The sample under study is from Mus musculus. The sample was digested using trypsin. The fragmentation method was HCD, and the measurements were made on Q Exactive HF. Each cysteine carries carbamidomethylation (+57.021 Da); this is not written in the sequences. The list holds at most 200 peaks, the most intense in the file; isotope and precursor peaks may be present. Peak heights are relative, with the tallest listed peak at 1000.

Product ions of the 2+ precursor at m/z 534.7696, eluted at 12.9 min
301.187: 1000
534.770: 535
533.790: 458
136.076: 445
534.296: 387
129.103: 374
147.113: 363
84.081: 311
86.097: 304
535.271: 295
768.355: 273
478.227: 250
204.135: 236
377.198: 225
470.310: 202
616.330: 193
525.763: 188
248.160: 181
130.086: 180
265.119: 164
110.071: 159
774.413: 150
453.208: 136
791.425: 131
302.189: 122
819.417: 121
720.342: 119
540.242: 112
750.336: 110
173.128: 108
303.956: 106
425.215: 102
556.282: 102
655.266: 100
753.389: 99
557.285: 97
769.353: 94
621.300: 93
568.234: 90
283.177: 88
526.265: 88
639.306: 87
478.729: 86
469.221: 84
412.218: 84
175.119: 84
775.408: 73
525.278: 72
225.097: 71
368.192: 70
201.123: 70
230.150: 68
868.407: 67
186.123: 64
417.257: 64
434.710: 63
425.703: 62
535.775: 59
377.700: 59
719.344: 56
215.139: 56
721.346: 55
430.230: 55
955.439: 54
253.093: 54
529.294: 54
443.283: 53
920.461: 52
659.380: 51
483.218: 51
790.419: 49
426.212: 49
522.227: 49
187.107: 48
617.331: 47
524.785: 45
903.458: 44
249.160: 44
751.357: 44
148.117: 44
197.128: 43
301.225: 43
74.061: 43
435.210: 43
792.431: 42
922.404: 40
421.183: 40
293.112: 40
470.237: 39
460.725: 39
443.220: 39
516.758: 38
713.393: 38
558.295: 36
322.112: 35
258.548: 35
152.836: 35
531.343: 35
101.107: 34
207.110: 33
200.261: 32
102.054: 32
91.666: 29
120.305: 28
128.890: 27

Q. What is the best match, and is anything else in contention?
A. LSDHSVEPGK (very strong)

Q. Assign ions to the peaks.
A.
m/z 301.187: y_3
m/z 534.770: precursor++
m/z 129.103: y_1-H2O
m/z 147.113: y_1
m/z 84.081: imm K-NH3
m/z 86.097: imm L/I
m/z 535.271: precursor++ isotope
m/z 768.355: b_7
m/z 478.227: y_9++
m/z 204.135: y_2
m/z 377.198: y_7++
m/z 616.330: y_6
m/z 525.763: precursor-H2O++
m/z 130.086: y_1-NH3
m/z 110.071: imm H
m/z 453.208: b_4
m/z 302.189: y_3 isotope
m/z 540.242: b_5
m/z 750.336: b_7-H2O
m/z 173.128: a_2
m/z 425.215: a_4
m/z 753.389: y_7
m/z 769.353: b_7 isotope
m/z 621.300: b_6-H2O
m/z 283.177: y_3-H2O
m/z 526.265: precursor-H2O++ isotope
m/z 639.306: b_6
m/z 478.729: y_9++ isotope
m/z 469.221: y_9-H2O++
m/z 412.218: y_4-H2O
m/z 225.097: HS internal
m/z 368.192: y_7-H2O++
m/z 201.123: b_2
m/z 868.407: y_8
m/z 186.123: y_2-H2O
m/z 434.710: y_8++
m/z 425.703: y_8-H2O++
m/z 535.775: precursor++ 2nd isotope
m/z 377.700: y_7++ isotope
m/z 430.230: y_4
m/z 955.439: y_9
m/z 253.093: DH internal
m/z 529.294: y_5
m/z 522.227: b_5-H2O
m/z 187.107: y_2-NH3
m/z 617.331: y_6 isotope
m/z 148.117: y_1 isotope
m/z 435.210: y_8++ isotope
m/z 101.107: imm K
m/z 102.054: imm E

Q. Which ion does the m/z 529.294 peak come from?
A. The peak at m/z 529.294 belongs to y_5, i.e. the last 5 residues (VEPGK), charge 1+.